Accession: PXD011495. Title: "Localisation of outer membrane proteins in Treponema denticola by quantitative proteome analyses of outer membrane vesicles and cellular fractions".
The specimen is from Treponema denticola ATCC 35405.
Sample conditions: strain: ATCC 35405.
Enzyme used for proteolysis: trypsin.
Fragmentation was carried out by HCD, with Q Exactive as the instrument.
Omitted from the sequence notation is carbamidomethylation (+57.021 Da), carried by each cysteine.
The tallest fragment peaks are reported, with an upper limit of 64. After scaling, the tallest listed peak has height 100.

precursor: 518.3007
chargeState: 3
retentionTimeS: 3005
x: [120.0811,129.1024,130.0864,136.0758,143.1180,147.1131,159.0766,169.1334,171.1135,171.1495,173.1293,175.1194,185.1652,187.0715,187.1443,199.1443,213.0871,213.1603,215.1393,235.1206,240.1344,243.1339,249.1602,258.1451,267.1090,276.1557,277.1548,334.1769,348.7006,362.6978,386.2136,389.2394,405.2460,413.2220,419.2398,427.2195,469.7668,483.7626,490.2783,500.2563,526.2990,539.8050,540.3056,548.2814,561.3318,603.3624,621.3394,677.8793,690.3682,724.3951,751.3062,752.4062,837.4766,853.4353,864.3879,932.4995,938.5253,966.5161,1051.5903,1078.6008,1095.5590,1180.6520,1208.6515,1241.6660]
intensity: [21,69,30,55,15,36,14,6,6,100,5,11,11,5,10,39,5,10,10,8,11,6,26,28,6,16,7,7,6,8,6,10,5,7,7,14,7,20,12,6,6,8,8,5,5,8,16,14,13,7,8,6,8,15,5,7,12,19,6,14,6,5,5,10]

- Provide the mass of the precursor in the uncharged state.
  1551.880 Da; that is (m/z − 1.00728) times 3.

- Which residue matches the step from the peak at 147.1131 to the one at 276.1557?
  The interval measures 129.0426 and matches glutamate (E), residue mass 129.0426.

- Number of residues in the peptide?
  A total of 13 residues.

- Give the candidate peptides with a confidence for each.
  1) VVLYGIRPHELEK (99%)

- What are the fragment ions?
  147.1131  y1
276.1557  y2
389.2394  y3
1078.6008  y9
539.8050  y9++
1241.6660  y10
621.3394  y10++
677.8793  y11++
199.1443  b2
129.1024  y1-H2O
130.0864  y1-NH3
258.1451  y2-H2O
171.1495  a2
143.1180  int GI-CO
171.1135  int GI
185.1652  int VL-CO
213.1603  int VL
215.1393  int EL-CO
235.1206  int PH
243.1339  int EL
249.1602  int LY-CO
267.1090  int HE
277.1548  int LY
334.1769  int LYG
490.2783  int YGIR
136.0758  imm. Y
540.3056  y9++ isotope